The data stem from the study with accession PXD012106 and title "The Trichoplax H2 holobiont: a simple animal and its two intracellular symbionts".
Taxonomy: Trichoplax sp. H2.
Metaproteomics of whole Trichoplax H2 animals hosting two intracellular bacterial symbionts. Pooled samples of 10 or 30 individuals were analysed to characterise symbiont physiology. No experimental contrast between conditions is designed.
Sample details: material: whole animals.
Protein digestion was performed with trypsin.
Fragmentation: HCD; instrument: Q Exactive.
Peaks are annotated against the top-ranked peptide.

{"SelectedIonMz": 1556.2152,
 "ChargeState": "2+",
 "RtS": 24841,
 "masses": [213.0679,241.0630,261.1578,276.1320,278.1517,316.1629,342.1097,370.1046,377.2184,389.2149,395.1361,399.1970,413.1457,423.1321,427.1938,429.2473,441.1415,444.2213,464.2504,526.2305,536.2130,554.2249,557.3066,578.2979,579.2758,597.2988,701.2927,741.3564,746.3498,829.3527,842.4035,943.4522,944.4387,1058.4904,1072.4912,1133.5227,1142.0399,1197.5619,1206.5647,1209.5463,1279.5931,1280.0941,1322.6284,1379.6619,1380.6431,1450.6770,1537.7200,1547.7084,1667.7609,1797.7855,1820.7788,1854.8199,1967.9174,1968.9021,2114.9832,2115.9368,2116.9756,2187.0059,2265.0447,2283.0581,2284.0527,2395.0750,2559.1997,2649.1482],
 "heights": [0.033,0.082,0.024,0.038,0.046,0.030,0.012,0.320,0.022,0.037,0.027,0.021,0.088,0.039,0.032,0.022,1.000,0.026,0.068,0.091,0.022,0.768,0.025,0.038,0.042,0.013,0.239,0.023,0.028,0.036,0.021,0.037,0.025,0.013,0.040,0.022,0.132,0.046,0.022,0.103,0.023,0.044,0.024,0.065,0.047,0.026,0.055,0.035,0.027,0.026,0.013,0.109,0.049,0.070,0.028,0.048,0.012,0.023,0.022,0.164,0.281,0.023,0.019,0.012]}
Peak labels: y2+ (278.1517) | y3+ (377.2184) | y4+ (464.2504) | y5+ (578.2979) | y6+ (741.3564) | y7+ (842.4035) | y8+ (943.4522) | y9+ (1072.4912) | y10+ (1209.5463) | y11+ (1322.6284) | y12+ (1379.6619) | y13+ (1450.6770) | y14+ (1537.7200) | y16+ (1797.7855) | y17+ (1854.8199) | y18+ (1967.9174) | y19+ (2114.9832) | y21+ (2283.0581) | y21++ (1142.0399) | y23++ (1279.5931) | b2+ (241.0630) | b3+ (370.1046) | b4+ (441.1415) | b5+ (554.2249) | b6+ (701.2927) | b7+ (829.3527) | y21-H2O+ (2265.0447) | y21-NH3++ (1133.5227) | y22-NH3++ (1197.5619) | b4-H2O+ (423.1321) | b5-H2O+ (536.2130) | a2+ (213.0679) | a3+ (342.1097) | a4+ (413.1457) | a5+ (526.2305) | precursor-NH3++ (1547.7084) | internal LF (261.1578) | internal FQ (276.1320) | internal PAF (316.1629) | internal LFQ (389.2149) | internal PAFL (429.2473) | internal FQPA (444.2213) | y23++ 13C (1280.0941) | y21+ 13C (2284.0527)
Peptide candidates: {"C(pyrocam)PEALFQPAFLGMESAGIHETTYNSVMK": 0.75}
Precursor neutral mass: 3110.416 Da